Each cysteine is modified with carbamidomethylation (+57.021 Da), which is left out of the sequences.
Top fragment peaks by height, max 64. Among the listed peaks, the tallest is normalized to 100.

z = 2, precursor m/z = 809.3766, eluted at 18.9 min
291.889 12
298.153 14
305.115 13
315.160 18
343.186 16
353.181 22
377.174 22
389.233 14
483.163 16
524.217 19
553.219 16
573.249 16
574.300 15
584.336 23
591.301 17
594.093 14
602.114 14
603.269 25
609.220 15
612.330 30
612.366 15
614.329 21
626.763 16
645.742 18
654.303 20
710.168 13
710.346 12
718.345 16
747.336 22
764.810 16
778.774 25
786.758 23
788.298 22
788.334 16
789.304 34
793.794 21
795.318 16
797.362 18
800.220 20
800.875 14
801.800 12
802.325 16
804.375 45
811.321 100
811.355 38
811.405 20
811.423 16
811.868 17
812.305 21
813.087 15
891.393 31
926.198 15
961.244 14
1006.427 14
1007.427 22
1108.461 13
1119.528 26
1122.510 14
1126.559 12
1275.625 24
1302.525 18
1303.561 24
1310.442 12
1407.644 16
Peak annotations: 377.17 -> y3 +SDR, 804.38 -> y8, 891.39 -> y9 +S, 1006.43 -> y10 +D, 1119.53 -> y11 +I, 612.33 -> b6, 353.18 -> b4-H2O, 797.36 -> b8-NH3, 584.34 -> a6, 800.88 -> p-NH3²⁺
Best match: SPSVQIDSGSSVPSDR (0.90)
Mods: none; Molecular formula: C65H108N20O28; Precursor error: -15.8 ppm; Share of listed intensity explained: 19%; Bonds covered: 5 of 15; Order not shown by the fragments: S1-Q5, G9-P13, S14-R16

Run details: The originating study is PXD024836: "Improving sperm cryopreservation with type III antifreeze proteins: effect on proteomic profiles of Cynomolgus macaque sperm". Conditions of this sample: organism: Macaca fascicularis; material: sperm. Peptides were produced with trypsin as the protease. Measured on timsTOF Pro.